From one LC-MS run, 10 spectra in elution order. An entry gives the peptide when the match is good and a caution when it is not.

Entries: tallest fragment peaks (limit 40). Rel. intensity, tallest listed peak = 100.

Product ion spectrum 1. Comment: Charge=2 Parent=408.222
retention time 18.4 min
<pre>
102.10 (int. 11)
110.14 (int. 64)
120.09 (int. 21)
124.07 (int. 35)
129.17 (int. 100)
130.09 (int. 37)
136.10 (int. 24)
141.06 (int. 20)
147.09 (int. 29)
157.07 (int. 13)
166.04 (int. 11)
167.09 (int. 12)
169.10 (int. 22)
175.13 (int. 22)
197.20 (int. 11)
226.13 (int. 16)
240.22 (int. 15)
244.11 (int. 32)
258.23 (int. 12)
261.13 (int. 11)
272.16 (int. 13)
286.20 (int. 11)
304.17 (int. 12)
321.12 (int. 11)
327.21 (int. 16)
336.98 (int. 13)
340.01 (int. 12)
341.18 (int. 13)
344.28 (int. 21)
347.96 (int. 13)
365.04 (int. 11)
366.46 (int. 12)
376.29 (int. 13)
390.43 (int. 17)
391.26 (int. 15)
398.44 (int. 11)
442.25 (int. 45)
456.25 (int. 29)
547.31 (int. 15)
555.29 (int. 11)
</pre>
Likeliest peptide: unknown

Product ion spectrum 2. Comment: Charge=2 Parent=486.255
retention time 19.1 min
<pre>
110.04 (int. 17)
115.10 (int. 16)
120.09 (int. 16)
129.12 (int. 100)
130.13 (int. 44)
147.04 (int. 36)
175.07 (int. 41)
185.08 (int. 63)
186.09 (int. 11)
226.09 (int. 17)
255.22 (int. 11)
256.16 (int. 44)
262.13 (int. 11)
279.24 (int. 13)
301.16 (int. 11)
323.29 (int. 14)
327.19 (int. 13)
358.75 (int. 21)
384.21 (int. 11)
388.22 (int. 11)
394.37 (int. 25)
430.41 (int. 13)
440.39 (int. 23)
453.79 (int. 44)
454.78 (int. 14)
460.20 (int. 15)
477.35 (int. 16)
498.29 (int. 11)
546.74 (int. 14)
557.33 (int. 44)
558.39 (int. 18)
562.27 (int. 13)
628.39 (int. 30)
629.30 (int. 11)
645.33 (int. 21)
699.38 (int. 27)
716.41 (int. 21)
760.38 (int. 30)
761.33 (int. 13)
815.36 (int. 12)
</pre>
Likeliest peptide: [Acetyl]-AAAAGAEGRR (90%)
Theoretical neutral mass: 970.4944 Da
Cleavages seen: 6 of 9
Organism: Mus musculus
Order not shown by the fragments: A1-A2, A6-E7, G8-R9
Marked peaks: 185.08 b2, 256.16 b3, 175.07 y1, 699.38 y7-NH3, 394.37 y8(2+), 645.33 y6, 716.41 y7, 358.75 y7(2+), 477.35 precursor-H2O(2+), 323.29 y6(2+), 327.19 b4, 388.22 y3, 384.21 b5

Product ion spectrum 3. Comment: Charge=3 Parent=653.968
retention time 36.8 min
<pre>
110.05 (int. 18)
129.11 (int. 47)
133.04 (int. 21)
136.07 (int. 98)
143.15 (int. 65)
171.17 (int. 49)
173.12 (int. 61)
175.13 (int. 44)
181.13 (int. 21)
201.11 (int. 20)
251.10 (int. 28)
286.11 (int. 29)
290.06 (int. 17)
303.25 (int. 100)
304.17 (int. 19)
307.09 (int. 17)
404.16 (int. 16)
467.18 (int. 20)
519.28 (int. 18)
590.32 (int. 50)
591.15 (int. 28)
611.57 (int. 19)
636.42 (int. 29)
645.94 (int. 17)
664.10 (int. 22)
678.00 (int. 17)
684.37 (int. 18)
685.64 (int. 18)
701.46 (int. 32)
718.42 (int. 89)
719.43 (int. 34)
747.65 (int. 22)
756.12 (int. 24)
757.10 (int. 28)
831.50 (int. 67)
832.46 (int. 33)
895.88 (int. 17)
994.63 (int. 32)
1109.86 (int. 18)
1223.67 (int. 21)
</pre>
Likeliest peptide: VADYC[Carbamidomethyl]ENNYIQATDKR (99%)
Theoretical neutral mass: 1958.8792 Da
Cleavages seen: 9 of 15
Organism: Mus musculus
Order not shown by the fragments: V1-A2, Y4-N8, T13-D14
Marked peaks: 303.25 y2, 136.07 imm. Y, 718.42 y6, 831.50 y7, 143.15 a2, 590.32 y5, 171.17 b2, 175.13 y1, 719.43 y6 13C, 832.46 y7 13C, 994.63 y8, 286.11 b3, 519.28 y4, 685.64 b11(2+), 895.88 y14(2+)

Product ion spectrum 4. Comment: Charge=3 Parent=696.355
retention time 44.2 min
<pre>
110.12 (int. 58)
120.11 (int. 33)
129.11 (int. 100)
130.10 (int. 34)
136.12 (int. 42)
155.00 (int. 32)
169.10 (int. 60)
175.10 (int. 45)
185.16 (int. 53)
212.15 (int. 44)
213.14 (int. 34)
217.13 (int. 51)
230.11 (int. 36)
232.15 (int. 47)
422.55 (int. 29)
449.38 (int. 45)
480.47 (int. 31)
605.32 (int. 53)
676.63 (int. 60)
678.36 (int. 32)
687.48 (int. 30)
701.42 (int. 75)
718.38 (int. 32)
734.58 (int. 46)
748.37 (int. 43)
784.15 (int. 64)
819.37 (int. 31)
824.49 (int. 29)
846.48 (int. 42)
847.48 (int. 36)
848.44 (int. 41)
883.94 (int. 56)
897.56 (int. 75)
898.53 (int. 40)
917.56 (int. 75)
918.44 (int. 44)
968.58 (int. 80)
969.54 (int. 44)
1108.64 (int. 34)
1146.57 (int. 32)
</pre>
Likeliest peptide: LAGTSVFLKMDSSQPSGSFK (40%); or RIADYEAASAAPGIPAEQTR (15%)
Another sequence also explains some of the peaks.
Marked peaks (best match): 129.11 y1-H2O, 897.56 b18(2+), 917.56 b9, 185.16 b2, 918.44 b9 13C, 120.11 imm. F

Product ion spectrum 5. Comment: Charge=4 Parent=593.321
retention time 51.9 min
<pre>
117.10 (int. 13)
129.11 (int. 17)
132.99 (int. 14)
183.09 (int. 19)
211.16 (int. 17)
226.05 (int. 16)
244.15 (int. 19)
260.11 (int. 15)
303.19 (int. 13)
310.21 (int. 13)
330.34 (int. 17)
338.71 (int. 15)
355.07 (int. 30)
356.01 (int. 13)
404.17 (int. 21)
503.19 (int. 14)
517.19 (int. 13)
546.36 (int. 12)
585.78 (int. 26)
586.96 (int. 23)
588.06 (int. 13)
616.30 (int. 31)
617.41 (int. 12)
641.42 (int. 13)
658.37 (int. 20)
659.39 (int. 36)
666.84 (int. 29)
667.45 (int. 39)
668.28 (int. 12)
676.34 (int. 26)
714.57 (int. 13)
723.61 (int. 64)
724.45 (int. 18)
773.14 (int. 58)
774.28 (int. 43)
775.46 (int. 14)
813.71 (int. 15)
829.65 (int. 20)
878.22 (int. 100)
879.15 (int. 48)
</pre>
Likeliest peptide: no peptide assigned

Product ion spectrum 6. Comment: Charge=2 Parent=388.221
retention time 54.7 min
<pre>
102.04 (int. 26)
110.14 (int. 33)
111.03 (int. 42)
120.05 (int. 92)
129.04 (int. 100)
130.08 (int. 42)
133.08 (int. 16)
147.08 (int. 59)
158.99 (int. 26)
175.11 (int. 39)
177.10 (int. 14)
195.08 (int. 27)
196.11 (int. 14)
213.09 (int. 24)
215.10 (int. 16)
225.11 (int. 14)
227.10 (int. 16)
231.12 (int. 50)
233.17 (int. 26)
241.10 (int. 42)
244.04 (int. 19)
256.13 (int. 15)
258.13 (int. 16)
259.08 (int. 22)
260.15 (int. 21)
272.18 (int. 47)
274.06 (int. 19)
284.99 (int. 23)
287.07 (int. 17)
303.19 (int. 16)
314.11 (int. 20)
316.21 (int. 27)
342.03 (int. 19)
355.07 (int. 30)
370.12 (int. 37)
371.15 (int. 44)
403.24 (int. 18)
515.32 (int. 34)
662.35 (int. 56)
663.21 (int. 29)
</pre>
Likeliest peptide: no reliable match

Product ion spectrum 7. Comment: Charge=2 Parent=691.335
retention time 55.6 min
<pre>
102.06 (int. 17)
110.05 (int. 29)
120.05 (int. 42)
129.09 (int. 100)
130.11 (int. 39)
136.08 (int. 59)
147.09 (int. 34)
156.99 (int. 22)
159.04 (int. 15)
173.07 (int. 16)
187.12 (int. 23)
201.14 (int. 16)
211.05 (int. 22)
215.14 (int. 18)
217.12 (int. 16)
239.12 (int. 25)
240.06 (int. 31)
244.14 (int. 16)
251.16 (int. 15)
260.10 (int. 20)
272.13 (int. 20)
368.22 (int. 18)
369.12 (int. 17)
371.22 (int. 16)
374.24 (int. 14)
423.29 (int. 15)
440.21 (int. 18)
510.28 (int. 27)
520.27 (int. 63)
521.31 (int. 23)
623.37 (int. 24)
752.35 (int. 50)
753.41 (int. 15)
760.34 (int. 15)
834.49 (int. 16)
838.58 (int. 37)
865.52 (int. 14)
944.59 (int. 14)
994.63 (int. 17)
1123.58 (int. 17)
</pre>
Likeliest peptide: unknown

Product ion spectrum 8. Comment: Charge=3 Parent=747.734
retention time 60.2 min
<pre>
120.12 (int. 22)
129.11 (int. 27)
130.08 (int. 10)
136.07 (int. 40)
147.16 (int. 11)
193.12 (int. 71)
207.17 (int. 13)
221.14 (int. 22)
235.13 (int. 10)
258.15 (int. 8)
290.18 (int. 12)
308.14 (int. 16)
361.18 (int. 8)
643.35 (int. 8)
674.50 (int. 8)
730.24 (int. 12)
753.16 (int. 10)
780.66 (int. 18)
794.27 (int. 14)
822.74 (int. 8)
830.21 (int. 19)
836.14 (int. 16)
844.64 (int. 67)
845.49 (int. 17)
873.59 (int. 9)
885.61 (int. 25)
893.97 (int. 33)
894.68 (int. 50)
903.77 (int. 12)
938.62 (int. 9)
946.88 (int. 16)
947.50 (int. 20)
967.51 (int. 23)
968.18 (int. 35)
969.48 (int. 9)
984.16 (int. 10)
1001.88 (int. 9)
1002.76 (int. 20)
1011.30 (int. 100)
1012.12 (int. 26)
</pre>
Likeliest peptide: no reliable match

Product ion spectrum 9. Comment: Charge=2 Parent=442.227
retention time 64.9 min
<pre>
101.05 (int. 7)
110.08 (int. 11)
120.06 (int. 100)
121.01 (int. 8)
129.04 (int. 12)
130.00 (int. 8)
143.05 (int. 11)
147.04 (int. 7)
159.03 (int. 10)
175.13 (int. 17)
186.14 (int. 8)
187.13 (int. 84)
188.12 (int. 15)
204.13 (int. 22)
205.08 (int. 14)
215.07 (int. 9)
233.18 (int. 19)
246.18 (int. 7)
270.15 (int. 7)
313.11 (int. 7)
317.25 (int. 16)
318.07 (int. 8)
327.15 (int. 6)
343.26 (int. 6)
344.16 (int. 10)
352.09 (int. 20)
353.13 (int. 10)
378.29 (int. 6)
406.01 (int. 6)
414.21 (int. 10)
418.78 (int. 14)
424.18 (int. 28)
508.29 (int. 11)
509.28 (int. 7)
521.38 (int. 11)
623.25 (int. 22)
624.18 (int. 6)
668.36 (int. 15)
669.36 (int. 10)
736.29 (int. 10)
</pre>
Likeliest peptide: no reliable match

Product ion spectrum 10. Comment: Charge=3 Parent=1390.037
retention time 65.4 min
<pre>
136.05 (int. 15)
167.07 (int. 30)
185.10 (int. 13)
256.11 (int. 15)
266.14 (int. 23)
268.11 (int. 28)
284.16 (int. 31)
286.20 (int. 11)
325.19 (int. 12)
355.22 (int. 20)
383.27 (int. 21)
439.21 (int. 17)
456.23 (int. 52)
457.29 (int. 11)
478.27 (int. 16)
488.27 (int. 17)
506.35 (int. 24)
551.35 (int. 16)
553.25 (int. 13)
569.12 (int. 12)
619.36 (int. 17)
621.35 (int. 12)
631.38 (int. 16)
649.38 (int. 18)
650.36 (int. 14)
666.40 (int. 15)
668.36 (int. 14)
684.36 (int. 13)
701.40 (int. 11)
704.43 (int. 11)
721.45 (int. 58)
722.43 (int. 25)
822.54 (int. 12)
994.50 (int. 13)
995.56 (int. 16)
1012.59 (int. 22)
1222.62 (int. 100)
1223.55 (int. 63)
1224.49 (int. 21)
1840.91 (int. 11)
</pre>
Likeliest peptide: unknown

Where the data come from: Biological source: Mus musculus. Digestion of the proteins employed trypsin. MS2 resolution: low (0.5 m/z tolerance).